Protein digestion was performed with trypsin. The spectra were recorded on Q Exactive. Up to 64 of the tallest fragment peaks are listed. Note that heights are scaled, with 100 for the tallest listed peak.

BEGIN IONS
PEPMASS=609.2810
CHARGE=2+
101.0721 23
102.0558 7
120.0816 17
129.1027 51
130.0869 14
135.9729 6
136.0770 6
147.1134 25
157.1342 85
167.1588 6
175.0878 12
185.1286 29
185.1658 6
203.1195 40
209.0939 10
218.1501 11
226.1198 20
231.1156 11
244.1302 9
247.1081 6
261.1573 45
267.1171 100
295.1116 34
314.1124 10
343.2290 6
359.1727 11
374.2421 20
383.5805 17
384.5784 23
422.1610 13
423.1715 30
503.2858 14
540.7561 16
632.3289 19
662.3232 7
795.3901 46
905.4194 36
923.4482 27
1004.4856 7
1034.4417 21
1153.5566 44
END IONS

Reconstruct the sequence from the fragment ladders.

The precursor m/z of 609.2810 at charge 2+ translates to a neutral mass of 1216.547 Da.

y ladder, read from the C-terminal end, beginning with water plus a proton (19.018):
y1 147.1134: +128.0956 = K
y2 261.1573: +114.0439 = N
y3 374.2421: +113.0848 = L/I
y4 503.2858: +129.0437 = E
y5 632.3289: +129.0431 = E
y6 795.3901: +163.0612 = Y
y7 923.4482: +128.0581 = Q
Spacing between the final y ion and MH+: 294.11 = a gap, perhaps F + M(+15.99), or M + Y

With a proton (1.007) as the starting point, the b ladder from the N-terminus reads:
b2 295.1116: +294.1043 = a gap, perhaps F + M(+15.99), or M + Y
b3 423.1715: +128.0599 = Q

That gives [294.1043]QYEELNK; these steps do not settle the rest. Leu and Ile weigh the same, so both are written L.

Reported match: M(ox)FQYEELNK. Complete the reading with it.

M(ox)F accounts for the 294.1043 gap (calc. 294.104).
The whole peptide comes to 1216.543 Da, against 1216.547 measured.

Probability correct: 99%
Explained peaks: immonium Q 101.0721, immonium E 102.0558, immonium F 120.0816, y1-H2O 129.1027, y1-NH3 130.0869, immonium Y 136.0770, y1 147.1134, b2-CH4SO 231.1156, y2-NH3 244.1302, y2 261.1573, a2 267.1171, b2 295.1116, b3-CH4SO 359.1727, y3 374.2421, int(YEE) 422.1610, b3 423.1715, y4 503.2858, y5 632.3289, y6 795.3901, y7 923.4482